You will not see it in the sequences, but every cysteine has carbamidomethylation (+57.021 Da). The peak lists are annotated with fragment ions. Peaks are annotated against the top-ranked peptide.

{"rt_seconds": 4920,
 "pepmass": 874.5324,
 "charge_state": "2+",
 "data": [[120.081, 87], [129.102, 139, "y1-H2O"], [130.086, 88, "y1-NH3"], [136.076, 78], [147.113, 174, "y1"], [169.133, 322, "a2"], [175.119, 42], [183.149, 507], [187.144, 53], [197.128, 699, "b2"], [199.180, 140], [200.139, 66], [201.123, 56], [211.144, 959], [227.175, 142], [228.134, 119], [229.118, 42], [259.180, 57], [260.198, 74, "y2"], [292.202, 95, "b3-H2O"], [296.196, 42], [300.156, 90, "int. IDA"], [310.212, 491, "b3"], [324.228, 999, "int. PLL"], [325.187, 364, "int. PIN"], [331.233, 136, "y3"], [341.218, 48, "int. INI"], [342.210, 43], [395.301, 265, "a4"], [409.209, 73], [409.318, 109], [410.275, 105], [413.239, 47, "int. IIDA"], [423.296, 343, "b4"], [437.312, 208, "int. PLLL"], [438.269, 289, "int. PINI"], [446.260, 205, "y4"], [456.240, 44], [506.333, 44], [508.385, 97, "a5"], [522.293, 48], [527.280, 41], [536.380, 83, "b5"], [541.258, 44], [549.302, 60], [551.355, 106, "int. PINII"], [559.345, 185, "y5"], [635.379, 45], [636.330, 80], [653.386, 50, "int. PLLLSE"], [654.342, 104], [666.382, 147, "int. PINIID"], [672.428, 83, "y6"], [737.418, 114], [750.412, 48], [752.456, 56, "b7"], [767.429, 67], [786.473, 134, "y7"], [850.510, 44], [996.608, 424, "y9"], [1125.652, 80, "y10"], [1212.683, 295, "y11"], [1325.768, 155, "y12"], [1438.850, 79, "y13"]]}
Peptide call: VPLLLSEPINIIDALK
Assignment confidence: very strong
PTMs: none
Chemical formula: C82H142N18O23
Calculated monoisotopic mass: 1747.0495 Da
Mass error: +0.4 ppm
Share of listed intensity explained: 67%
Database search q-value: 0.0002
Neutral mass: 1747.050 Da

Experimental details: Protease: trypsin. Run on Q Exactive.